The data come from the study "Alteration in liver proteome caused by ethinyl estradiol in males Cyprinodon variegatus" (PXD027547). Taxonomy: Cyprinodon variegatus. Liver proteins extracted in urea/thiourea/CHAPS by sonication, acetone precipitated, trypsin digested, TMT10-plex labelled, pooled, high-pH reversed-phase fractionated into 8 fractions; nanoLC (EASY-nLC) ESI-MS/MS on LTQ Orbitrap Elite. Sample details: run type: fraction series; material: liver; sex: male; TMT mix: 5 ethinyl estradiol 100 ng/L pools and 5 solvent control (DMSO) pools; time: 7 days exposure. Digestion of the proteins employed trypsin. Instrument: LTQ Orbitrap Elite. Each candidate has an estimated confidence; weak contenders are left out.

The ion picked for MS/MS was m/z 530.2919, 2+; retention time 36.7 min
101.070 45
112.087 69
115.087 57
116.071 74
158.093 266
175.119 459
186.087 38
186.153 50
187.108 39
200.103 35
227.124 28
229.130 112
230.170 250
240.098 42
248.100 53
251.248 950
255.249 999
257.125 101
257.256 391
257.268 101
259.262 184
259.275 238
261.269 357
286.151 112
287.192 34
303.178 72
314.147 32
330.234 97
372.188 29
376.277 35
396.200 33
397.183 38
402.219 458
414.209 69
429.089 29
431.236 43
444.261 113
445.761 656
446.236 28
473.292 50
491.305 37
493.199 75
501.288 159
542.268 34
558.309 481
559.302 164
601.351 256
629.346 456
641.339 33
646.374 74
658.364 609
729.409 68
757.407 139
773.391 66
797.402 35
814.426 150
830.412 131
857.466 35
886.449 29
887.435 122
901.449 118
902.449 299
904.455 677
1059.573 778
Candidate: (tmt)-GDVGAQGAR (very high)
Modified residues: a TMT 6/10/11-plex tag on the N-terminus
Chemical formula: C40[13C]4H75N14[15N]O15
Monoisotopic mass: 1058.5672 Da
Explained intensity: 46%
Cleavages seen: 8 of 8
Precursor neutral mass: 1058.569 Da
What each peak is:
101.070 45 imm Q
112.087 69 imm R-NH3
115.087 57 unknown
116.071 74 unknown
158.093 266 y1-NH3+
175.119 459 y1+
186.087 38 unknown
186.153 50 unknown
187.108 39 unknown
200.103 35 unknown
227.124 28 unknown
229.130 112 y2-NH3+
230.170 250 whole tag
240.098 42 unknown
248.100 53 unknown
251.248 950 unknown
255.249 999 unknown
257.125 101 internal GAQ
257.256 391 unknown
257.268 101 unknown
259.262 184 unknown
259.275 238 unknown
261.269 357 unknown
286.151 112 y3-NH3+
287.192 34 b1+
303.178 72 y3+
314.147 32 internal GAQG
330.234 97 unknown
372.188 29 unknown
376.277 35 unknown
396.200 33 unknown
397.183 38 unknown
402.219 458 b2+
414.209 69 y4-NH3+
429.089 29 unknown
431.236 43 y4+
444.261 113 unknown
445.761 656 unknown
446.236 28 unknown
473.292 50 a3+
491.305 37 unknown
493.199 75 unknown
501.288 159 b3+
542.268 34 y6-NH3+
558.309 481 b4+
559.302 164 unknown
601.351 256 a5+
629.346 456 b5+
641.339 33 y7-NH3+
646.374 74 unknown
658.364 609 y7+
729.409 68 a6+
757.407 139 b6+
773.391 66 y8+
797.402 35 b7-NH3+
814.426 150 b7+
830.412 131 unknown
857.466 35 unknown
886.449 29 unknown
887.435 122 unknown
901.449 118 unknown
902.449 299 unknown
904.455 677 unknown
1059.573 778 parent+